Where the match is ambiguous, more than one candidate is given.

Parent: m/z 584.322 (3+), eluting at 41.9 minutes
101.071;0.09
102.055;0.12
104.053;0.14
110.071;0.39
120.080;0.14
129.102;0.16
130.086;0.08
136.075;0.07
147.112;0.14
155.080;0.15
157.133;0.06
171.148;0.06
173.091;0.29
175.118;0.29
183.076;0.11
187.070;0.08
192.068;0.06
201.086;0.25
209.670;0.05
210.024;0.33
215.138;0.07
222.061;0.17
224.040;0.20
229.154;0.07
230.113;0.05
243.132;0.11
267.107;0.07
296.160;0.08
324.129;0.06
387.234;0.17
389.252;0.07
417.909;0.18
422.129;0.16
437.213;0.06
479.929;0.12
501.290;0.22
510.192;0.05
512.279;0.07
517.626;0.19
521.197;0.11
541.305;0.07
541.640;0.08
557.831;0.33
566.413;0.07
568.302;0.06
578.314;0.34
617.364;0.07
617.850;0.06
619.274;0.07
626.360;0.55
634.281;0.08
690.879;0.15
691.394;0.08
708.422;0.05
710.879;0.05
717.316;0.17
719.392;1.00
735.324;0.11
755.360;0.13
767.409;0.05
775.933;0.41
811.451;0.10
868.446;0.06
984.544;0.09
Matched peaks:
175.118 y_1
389.252 y_3
617.364 y_5
387.234 y_6++
501.290 y_8++
557.831 y_9++
626.360 y_10++
690.879 y_11++
719.392 y_12++
479.929 y_12+++
775.933 y_13++
517.626 y_13+++
811.451 y_14++
541.305 y_14+++
201.086 b_2
984.544 y_8-NH3
617.850 y_10-NH3++
710.879 y_12-NH3++
183.076 b_2-H2O
296.160 b_3-H2O
102.055 a_1
173.091 a_2
578.314 precursor-H2O+++
187.070 internal GE
215.138 internal TI
267.107 internal EH
324.129 internal GEH
437.213 internal LGEH
110.071 immonium H
541.640 y_14+++ isotope
Rank 1: EALGEHILDRVETIR
Confidence: high
PTMs: none
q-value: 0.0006
Measured neutral mass: 1749.944 Da
Order taken from the database: L8-D9, V11-E12, T13-I14

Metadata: Digestion of the proteins employed trypsin. Spectra from Q Exactive HF.